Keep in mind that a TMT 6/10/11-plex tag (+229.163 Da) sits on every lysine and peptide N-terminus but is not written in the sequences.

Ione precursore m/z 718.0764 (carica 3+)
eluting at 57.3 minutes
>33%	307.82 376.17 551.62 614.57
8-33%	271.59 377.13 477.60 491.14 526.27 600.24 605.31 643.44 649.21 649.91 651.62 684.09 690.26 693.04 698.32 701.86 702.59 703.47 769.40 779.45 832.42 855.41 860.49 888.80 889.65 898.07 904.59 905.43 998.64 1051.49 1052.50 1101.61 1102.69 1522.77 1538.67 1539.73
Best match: RLN[+0.9840]QVIFPVSYNDK - very likely
Chemical formula: C93[13C]8H160N22[15N]2O27; Calculated monoisotopic mass: 2151.2094 Da; Matched intensity: 60%; Bond coverage: 7 of 13; Source protein: N-alpha-acetyltransferase 50 (NAA50, Q9GZZ1); Protein positions: 21-34; Residues whose order the peaks leave open: R1-N3, Q4-F7, P8-V9
Peaks accounted for: 376.17 (y1) | 491.14 (y2) | 605.31 (y3) | 855.41 (y5) | 1051.49 (y7) | 526.27 (y7^2) | 1538.67 (y11) | 307.82 (b3^2) | 1101.61 (b7) | 551.62 (b7^2) | 649.21 (b9^2) | 693.04 (b10^2) | 888.80 (b13^2) | 684.09 (b10-H2O^2) | 477.60 (y6^2 or b6^2) | 600.24 (y8^2 or b8^2) | 377.13 (y1 iso1) | 1052.50 (y7 iso1) | 1102.69 (b7 iso1)

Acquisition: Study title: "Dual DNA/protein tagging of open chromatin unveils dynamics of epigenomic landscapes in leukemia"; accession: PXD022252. Species of origin: Homo sapiens. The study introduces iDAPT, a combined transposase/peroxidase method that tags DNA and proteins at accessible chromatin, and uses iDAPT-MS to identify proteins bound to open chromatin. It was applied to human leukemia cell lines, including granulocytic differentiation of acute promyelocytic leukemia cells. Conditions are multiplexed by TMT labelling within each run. Sample conditions: material: nuclear lysate; extract: streptavidin enrichment of biotin-tagged chromatin proteins. Digestion enzyme: trypsin. Recorded with CID fragmentation (instrument: LTQ Orbitrap). Fragments were measured at unit resolution, so match them within 0.5 m/z.